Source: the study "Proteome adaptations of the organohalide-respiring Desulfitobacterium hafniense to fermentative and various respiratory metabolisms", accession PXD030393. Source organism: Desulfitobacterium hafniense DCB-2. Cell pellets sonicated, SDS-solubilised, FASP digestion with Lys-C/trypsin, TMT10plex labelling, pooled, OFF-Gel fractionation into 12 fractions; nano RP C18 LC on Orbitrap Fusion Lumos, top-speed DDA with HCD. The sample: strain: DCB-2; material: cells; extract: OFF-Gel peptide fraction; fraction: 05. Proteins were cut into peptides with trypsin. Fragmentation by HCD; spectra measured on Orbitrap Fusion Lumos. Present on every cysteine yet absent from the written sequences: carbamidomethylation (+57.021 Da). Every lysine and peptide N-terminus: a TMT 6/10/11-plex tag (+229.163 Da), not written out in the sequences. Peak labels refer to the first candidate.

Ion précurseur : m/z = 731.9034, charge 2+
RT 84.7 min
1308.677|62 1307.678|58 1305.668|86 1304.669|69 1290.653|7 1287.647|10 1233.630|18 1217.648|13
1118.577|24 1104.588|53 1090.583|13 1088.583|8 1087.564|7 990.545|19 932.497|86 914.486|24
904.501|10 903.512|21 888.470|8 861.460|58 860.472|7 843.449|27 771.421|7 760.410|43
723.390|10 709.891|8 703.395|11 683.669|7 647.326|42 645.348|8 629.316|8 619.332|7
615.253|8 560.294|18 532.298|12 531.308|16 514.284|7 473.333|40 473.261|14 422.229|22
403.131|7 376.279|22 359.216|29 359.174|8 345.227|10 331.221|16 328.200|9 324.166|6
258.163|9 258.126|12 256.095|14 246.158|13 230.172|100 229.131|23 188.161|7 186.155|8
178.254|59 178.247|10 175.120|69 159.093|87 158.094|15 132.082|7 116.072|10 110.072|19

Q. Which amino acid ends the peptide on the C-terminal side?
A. R, arginine.

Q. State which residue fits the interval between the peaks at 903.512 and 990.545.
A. A residue mass of 87.032, that of serine (S), matches the observed gap of 87.033.

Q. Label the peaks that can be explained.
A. 175.120 [y(1)], 246.158 [y(2)], 345.227 [y(3)], 531.308 [y(4)], 703.395 [y(6)], 903.512 [y(8)], 990.545 [y(9)], 1104.588 [y(10)], 359.216 [b(1)], 473.261 [b(2)], 560.294 [b(3)], 647.326 [b(4)], 760.410 [b(5)], 861.460 [b(6)], 932.497 [b(7)], 1118.577 [b(8)], 1217.648 [b(9)], 158.094 [y(1)-NH3], 229.131 [y(2)-NH3], 328.200 [y(3)-NH3], 514.284 [y(4)-NH3], 1087.564 [y(10)-NH3], 629.316 [b(4)-H2O], 843.449 [b(6)-H2O], 914.486 [b(7)-H2O], 331.221 [a(1)], 532.298 [a(3)], 619.332 [a(4)], 904.501 [a(7)], 1090.583 [a(8)], 723.390 [prec-NH3^2], 258.126 [int. AW], 359.174 [int. TAW], 159.093 [immonium W], 230.172 [whole tag]

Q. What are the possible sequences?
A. ENSSLTAWVAR
P(correct): 99%

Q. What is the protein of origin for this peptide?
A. isochorismate synthase (Dhaf_0469, B8FTY7), residues 285 to 295.